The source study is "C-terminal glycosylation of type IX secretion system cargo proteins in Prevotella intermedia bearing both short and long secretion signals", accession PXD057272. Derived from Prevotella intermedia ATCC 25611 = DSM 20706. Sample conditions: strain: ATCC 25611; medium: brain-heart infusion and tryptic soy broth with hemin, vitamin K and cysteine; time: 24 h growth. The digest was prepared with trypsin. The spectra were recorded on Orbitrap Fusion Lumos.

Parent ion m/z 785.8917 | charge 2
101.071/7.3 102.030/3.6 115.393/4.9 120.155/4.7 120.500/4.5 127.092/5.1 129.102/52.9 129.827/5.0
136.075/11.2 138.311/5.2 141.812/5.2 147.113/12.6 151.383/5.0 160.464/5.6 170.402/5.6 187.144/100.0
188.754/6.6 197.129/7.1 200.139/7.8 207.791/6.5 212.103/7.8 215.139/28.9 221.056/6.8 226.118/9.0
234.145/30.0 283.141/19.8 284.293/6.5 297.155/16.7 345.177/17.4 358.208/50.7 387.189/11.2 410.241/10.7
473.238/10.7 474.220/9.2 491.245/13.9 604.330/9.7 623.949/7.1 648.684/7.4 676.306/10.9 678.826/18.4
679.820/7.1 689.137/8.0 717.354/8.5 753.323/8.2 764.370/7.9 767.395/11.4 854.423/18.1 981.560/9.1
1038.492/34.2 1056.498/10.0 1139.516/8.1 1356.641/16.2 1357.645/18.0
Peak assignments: 147.113 y1; 234.145 y2; 491.245 y4; 604.330 y5; 767.395 y6; 854.423 y7; 1056.498 y8; 1356.641 y11; 678.826 y11^2+; 215.139 b2; 387.189 b4; 717.354 b6; 129.102 y1-18; 345.177 y3-18; 473.238 y4-18; 474.220 y4-17; 1038.492 y8-18; 197.129 b2-18; 187.144 a2; 101.071 imm. Q; 136.075 imm. Y; 1357.645 y11 M+1
Best candidate: TIGDKW[+15.9949]SYLQESK (confidence 0.90)
Modifications: oxidation on W6
Chemical formula: C70H107N17O24
Theoretical neutral mass: 1569.7675 Da
Bonds covered: 9 of 12
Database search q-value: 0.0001
Observed mass: 1569.769 Da
Order not fixed by the main ion series: T1-I2, G3-D4, Q10-E11